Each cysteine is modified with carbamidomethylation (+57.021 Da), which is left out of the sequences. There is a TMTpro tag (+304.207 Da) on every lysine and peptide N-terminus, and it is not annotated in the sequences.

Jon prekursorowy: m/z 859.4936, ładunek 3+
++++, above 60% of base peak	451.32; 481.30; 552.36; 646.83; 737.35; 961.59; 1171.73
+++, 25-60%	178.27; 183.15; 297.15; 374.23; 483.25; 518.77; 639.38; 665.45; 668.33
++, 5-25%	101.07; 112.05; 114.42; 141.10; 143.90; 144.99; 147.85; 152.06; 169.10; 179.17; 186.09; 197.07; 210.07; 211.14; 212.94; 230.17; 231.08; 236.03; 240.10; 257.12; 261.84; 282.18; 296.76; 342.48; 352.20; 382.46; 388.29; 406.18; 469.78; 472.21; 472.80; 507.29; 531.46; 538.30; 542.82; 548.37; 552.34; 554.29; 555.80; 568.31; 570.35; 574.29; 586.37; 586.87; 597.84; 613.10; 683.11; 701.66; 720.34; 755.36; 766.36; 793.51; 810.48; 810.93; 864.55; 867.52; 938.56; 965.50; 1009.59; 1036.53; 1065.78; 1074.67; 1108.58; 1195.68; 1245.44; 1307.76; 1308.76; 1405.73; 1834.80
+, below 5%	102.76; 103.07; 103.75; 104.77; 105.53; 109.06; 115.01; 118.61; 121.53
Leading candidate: S(ph)PVSPLAAQGIPLPAQLTK
Confidence: 99%
Modified residues: phosphorylation on S1
Molecular formula: C102[13C]14H197N24[15N]4O34P
Intensity explained: 57%
Annotated peaks: 737.35: b4-H2O | 1171.73: y8 | 961.59: y6 | 552.36: y2 | 451.32: y1 | 481.30: y6^2+ | 665.45: y3 | 668.33: b3 | 297.15: int(PAQ) | 183.15: int(PL-CO) | 211.14: int(PL) | 282.18: int(PLA) | 570.35: b3-H3PO4 | 938.56: b7-H3PO4 | 965.50: b6 | 1036.53: b7 | 257.12: int(AQG) | 867.52: b6-H3PO4 | 472.21: b1 | 755.36: b4 | 793.51: y4 | 538.30: int(PLAAQG) | 1009.59: b8-H3PO4 | 1074.67: y7 | 169.10: int(PA) | 186.09: int(QG) | 101.07: imm(Q) | 1405.73: b11 | 864.55: y5 | 586.87: y8^2+ 13C | 1307.76: b11-H3PO4 | 507.29: int(PLPAQ) | 586.37: y8^2+ | 141.10: int(PA-CO)

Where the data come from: Peptides were produced with trypsin as the protease. The fragmentation method was HCD.